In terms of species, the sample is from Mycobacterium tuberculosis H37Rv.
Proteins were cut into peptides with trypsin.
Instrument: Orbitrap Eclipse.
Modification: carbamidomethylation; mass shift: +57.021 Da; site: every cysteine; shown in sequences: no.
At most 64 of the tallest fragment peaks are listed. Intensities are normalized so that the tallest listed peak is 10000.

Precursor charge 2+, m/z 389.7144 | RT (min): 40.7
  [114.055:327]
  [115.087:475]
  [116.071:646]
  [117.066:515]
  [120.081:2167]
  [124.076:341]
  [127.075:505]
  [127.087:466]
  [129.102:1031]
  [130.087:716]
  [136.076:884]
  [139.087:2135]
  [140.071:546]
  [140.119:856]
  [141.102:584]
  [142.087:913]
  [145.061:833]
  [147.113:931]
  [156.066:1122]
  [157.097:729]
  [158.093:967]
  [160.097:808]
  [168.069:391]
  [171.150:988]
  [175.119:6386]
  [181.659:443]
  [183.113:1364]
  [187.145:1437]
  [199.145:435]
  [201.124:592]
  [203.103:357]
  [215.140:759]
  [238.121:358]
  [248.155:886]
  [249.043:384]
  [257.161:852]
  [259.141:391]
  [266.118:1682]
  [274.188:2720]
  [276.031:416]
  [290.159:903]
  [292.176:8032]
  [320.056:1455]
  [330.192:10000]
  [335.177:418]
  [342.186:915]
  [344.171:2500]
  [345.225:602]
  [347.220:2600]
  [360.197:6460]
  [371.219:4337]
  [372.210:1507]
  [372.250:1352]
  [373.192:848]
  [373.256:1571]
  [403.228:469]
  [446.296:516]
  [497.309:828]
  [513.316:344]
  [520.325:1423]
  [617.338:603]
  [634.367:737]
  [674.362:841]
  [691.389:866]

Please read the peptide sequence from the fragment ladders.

The 2+ precursor at m/z 389.7144 corresponds to a neutral mass of 777.414 Da.

Starting from water plus a proton (19.018), the y series reads from the C-terminus:
y1 175.119: +156.101 = R
y2 274.188: +99.069 = V
y3 373.256: +99.068 = V
y4 520.325: +147.069 = F
y5 634.367: +114.042 = N
y6 691.389: +57.022 = G
The last y ion falls 87.03 short of MH+, which corresponds to S

For the matched peptide, SGNFVVR, the calculated mass is 777.413 Da.

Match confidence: 0.99
Annotated peaks: 117.07 is a2; 120.08 is imm(F); 145.06 is b2; 158.09 is y1-NH3; 175.12 is y1; 257.16 is y2-NH3; 274.19 is y2; 373.26 is y3; 520.33 is y4; 617.34 is y5-NH3; 634.37 is y5; 674.36 is y6-NH3; 691.39 is y6